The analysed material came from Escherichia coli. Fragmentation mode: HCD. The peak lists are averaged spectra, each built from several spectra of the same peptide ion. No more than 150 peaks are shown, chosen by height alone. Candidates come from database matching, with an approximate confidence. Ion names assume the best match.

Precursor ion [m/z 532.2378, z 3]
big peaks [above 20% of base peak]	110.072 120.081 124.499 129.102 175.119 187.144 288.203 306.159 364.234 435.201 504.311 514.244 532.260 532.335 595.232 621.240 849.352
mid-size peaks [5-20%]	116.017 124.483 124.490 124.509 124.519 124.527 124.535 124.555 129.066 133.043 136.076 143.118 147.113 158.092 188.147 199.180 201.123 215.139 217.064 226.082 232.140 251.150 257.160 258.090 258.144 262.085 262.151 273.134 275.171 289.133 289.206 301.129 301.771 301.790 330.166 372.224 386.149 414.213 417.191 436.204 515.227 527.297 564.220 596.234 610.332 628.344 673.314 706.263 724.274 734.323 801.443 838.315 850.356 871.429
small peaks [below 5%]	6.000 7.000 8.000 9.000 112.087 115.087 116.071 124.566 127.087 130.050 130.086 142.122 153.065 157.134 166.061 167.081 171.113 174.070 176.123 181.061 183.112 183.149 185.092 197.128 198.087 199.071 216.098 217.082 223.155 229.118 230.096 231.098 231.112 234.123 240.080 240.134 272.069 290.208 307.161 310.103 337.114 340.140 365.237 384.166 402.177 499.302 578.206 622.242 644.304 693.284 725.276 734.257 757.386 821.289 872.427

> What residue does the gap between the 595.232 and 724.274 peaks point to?
The separation is 129.042, consistent with glutamate (E) at residue mass 129.043.

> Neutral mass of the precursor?
It is 1593.692 Da, since (m/z − 1.00728) × 3 gives that value.

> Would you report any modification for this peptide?
Yes. Modification(s): carbamidomethylation on C9.

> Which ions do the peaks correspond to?
306.159 y2, 595.232 y4, 175.119 y1, 435.201 y3, 110.072 imm H, 364.234 b3, 136.076 imm Y, 724.274 y5, 417.191 y3-H2O, 133.043 imm C(cam), 158.092 y1-NH3, 199.180 a2, 596.234 y4 isotope, 706.263 y5-H2O, 527.297 b4, 838.315 y6, 414.213 int. LHY, 628.344 b5, 289.133 y2-NH3, 436.204 y3 isotope, 610.332 b5-H2O, 871.429 b7, 757.386 b6, 307.161 y2 isotope, 365.237 b3 isotope, 578.206 y4-NH3, 725.276 y5 isotope, 402.177 int. HYT, 872.427 b7 isotope, 821.289 y6-NH3, 499.302 a4, 112.087 imm R-NH3, 384.166 int. HYT-H2O, 176.123 y1 isotope

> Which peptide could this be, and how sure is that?
ILHYTENEC[Carbamidomethyl]EMR 0.98

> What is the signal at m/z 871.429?
Identity of m/z 871.429: b7 - the first 7 residues (ILHYTEN), charge 1+.

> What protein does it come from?
Xaa-Pro aminopeptidase (pepP, P15034), residues 242 to 253.